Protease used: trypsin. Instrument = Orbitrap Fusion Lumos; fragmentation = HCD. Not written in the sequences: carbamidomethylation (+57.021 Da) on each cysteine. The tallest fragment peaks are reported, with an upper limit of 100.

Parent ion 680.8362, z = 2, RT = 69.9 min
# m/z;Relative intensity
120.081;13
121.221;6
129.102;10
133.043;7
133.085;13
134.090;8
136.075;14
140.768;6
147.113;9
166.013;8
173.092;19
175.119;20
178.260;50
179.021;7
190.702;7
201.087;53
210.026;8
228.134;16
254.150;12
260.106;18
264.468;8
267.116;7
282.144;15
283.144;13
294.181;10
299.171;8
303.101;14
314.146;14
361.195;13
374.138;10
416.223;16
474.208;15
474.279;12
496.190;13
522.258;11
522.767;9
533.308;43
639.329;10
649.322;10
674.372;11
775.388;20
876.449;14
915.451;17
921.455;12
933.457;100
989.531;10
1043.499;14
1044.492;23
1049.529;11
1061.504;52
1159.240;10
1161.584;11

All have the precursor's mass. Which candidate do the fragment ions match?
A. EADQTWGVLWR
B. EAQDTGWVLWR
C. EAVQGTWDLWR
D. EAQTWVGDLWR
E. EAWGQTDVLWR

(C)
Matched b and y ions: 4 for A, 4 for B, 8 for C, 4 for D and 4 for E.

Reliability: 0.99
Peak labels: 175.119: y1; 361.195: y2; 474.279: y3; 775.388: y5; 876.449: y6; 933.457: y7; 1061.504: y8; 201.087: b2; 915.451: y7-H2O; 1043.499: y8-H2O; 1044.492: y8-NH3; 522.258: y8-H2O^2; 282.144: b3-H2O; 173.092: a2; 228.134: int(VQ); 299.171: int(AVQ)